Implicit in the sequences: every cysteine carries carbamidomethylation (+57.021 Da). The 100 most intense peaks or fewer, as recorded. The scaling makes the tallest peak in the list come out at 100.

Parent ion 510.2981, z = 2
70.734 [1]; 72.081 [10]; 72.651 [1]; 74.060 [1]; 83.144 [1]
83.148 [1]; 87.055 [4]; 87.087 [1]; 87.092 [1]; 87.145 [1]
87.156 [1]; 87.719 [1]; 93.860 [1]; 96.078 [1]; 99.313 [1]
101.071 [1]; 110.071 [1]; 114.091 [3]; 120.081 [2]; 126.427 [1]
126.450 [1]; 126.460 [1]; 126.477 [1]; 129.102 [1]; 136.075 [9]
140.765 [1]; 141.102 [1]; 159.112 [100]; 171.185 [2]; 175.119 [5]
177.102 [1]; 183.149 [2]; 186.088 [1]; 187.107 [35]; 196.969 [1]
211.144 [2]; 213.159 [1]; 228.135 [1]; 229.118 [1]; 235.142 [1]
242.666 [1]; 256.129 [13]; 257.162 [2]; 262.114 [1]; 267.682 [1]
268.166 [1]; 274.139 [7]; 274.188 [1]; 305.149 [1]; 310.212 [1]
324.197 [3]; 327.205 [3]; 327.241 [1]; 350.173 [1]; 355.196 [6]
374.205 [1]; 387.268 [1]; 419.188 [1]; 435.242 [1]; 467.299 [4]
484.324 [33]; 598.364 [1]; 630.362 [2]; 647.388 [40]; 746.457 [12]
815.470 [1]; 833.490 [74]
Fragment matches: 175.119 is y1 | 274.188 is y2 | 387.268 is y3 | 484.324 is y4 | 242.666 is y4^2 | 647.388 is y5 | 324.197 is y5^2 | 746.457 is y6 | 833.490 is y7 | 187.107 is b2 | 274.139 is b3 | 257.162 is y2-17 | 467.299 is y4-17 | 630.362 is y5-17 | 815.470 is y7-18 | 256.129 is b3-18 | 355.196 is b4-18 | 159.112 is a2 | 183.149 is PI-28 internal | 211.144 is PI internal | 213.159 is IV internal | 310.212 is PIV internal | 350.173 is SVY internal | 374.205 is YPI internal | 72.081 is imm(V) | 136.075 is imm(Y)
What it could be:
  SVSVYPIVR (prob. 99%)
Formula: C47H78N12O13; Error: +0.5 ppm; Explained intensity: 92%; Cleavages seen: 7 of 8; Source protein: Protein HGH1 homolog (SMACR_00897, A0A8S8ZRK9); Protein positions: 299-307; Taxon: Sordaria macrospora; Order not fixed by the main ion series: S1-V2

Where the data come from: The specimen is from Sordaria macrospora. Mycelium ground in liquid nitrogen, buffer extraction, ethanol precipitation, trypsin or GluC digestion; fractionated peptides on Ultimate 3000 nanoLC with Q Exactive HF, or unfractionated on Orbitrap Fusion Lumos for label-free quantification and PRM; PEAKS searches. The sample: strain: R19027 (wild type); genotype: wild type; genome: PRJNA391581; material: mycelium; time: 7 days; medium: BMM liquid medium; method: trypsin digestion, pH 8. Proteins were subjected to digestion with trypsin.